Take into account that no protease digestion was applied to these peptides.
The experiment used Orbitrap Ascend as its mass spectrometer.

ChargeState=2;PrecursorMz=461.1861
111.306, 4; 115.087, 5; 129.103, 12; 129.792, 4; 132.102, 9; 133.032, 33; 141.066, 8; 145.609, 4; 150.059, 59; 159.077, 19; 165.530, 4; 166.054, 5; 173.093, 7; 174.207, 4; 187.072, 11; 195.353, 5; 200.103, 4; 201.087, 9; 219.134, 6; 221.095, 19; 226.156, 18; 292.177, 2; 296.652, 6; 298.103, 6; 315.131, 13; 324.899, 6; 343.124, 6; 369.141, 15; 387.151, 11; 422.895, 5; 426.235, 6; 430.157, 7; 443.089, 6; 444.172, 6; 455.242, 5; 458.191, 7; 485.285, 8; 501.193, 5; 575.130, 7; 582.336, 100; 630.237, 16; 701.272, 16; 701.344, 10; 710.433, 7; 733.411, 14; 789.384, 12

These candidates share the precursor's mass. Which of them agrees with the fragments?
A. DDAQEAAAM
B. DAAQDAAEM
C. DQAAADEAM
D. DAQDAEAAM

D: DAQDAEAAM. Totals of matched b and y ions: 5 for A, 3 for B, 4 for C and 8 for D.

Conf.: 0.99
Fragment annotation: y(1) 150.06 | a(2) 159.08 | b(2) 187.07 | y(2) 221.10 | b(3)-NH3 298.10 | b(3) 315.13 | internal DAEA 387.15 | b(4) 430.16 | internal QDAE 444.17 | b(5) 501.19 | b(6) 630.24 | b(7) 701.27